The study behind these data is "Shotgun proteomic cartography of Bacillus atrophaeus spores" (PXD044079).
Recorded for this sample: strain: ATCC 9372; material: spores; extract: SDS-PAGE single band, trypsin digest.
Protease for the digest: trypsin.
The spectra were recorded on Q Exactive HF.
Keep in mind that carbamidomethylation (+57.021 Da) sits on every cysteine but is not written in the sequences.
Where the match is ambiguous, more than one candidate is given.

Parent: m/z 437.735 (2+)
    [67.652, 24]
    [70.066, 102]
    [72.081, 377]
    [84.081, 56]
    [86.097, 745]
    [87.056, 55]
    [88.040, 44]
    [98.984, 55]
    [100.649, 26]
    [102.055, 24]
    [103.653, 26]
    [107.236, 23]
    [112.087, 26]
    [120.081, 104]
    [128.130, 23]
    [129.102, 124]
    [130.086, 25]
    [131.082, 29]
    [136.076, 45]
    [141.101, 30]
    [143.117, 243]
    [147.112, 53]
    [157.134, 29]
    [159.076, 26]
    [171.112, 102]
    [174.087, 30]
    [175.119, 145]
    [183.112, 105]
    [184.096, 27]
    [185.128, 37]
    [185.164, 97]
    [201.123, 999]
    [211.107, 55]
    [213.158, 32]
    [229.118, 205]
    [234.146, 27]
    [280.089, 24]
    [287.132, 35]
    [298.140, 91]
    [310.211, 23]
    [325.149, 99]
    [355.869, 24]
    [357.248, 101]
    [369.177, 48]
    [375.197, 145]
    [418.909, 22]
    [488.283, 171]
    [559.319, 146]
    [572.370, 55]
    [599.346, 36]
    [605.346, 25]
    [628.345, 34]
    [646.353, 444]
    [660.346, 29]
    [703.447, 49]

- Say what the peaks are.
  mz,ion
175.119,y1
375.197,y3
488.283,y4
559.319,y5
646.353,y6
229.118,b2
287.132,y2-NH3
628.345,y6-H2O
211.107,b2-H2O
298.140,b3-H2O
369.177,b4-H2O
88.040,a1
201.123,a2
131.082,internal SA-CO
157.134,internal AL-CO
159.076,internal SA
185.128,internal AL
86.097,imm(L/I)
102.055,imm(E)
112.087,imm(R-NH3)

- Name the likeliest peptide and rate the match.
  DLSALAER
Estimated probability: 0.99

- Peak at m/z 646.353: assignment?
  Assignment for m/z 646.353: y6, i.e. the last 6 residues (SALAER), charge 1+.